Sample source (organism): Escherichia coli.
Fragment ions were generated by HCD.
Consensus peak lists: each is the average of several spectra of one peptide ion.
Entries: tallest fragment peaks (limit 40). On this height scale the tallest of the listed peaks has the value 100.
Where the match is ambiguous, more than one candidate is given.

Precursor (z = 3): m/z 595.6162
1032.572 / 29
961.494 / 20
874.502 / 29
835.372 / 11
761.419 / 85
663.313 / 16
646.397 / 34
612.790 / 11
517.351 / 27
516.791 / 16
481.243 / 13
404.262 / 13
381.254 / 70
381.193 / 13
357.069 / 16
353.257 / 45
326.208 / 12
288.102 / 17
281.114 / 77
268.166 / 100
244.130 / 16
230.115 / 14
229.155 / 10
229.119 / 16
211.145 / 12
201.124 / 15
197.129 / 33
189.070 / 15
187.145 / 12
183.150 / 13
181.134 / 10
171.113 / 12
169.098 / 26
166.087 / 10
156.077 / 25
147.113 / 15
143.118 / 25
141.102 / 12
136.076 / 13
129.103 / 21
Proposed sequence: SCMGLTGCGTIDELRTK
Match probability: 90%
Alternative assignments: n/a
Calculated monoisotopic mass: 1783.8267 Da
Assignments: {"y1": 147.113, "y3": 404.262, "y4": 517.351, "y5": 646.397, "y6": 761.419, "y7": 874.502, "y9": 1032.572, "y9(2+)": 516.791, "y1-H2O": 129.103}